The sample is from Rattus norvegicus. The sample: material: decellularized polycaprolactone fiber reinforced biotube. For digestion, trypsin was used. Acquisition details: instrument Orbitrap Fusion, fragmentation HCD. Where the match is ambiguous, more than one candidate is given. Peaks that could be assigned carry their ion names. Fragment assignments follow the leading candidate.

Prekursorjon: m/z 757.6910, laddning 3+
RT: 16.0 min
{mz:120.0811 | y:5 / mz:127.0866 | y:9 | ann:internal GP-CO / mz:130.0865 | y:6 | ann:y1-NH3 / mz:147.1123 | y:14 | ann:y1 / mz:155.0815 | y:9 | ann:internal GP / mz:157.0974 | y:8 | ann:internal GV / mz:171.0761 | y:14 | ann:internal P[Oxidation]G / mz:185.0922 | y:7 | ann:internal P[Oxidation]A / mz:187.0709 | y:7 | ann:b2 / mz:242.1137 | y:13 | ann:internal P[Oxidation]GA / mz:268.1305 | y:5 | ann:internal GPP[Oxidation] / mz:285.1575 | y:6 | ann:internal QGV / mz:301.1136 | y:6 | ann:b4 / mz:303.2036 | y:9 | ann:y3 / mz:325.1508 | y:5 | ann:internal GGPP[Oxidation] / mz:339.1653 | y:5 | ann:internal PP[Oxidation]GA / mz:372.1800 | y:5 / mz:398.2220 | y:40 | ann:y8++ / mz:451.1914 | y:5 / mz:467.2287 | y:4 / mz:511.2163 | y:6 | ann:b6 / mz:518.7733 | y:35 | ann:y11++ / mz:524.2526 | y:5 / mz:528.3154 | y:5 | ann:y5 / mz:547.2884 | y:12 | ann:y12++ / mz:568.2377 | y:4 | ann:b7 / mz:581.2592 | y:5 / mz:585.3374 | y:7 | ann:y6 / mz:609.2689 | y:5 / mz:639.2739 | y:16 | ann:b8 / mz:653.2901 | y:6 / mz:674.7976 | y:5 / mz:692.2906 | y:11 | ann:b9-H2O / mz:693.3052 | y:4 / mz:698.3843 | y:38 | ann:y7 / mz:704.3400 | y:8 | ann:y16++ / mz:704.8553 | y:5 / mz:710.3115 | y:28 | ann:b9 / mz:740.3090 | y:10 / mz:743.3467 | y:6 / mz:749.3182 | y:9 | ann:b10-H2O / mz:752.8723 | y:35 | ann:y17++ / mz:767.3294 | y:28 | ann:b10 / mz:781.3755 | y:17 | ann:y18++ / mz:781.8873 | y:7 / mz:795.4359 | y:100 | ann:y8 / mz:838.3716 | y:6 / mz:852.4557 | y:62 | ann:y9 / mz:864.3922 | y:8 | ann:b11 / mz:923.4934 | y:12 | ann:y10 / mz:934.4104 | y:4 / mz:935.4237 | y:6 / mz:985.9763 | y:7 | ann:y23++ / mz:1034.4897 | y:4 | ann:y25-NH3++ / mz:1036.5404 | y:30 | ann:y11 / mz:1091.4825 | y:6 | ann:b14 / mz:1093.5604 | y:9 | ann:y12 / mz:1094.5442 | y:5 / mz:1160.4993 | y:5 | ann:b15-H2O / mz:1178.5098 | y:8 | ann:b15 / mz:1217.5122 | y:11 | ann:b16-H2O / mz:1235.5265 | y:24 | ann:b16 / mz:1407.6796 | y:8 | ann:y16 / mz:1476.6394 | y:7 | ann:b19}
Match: GEGGPP[Oxidation]GAAGPP[Oxidation]GGSGP[Oxidation]AGPP[Oxidation]GPQGVK (0.70)